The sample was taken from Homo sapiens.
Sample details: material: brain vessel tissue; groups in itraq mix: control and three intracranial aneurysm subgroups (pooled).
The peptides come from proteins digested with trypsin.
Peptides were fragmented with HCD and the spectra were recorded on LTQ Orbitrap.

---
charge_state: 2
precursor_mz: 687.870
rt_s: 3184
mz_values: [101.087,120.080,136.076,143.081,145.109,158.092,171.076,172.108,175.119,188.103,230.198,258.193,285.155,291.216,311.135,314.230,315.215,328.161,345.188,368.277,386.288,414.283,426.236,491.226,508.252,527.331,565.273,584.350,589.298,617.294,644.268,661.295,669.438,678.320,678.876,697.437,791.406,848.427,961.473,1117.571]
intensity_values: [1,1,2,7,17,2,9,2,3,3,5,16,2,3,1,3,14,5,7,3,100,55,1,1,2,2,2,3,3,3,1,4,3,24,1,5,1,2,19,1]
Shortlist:
1. [+144.1021]-LGVP[+15.9949]GLP[+15.9949]GYP[+15.9949]GR - 40%
Annotation: 386.288 = a3, 414.283 = b3, 678.320 = y6, 961.473 = y9, 145.109 = intact tag, 258.193 = b1, 315.215 = b2, 171.076 = internal P[+15.9949]G, 143.081 = internal P[+15.9949]G-CO, 345.188 = y3, 328.161 = y3-NH3, 230.198 = a1, 697.437 = b6, 661.295 = y6-NH3, 584.350 = b5, 617.294 = internal P[+15.9949]GLP[+15.9949]GY, 175.119 = y1, 669.438 = a6, 136.076 = imm Y, 508.252 = y4, 565.273 = y5, 527.331 = b4, 158.092 = y1-NH3, 848.427 = y8, 791.406 = y7, 1117.571 = y11, 678.876 = prec-H2O^2, 491.226 = y4-NH3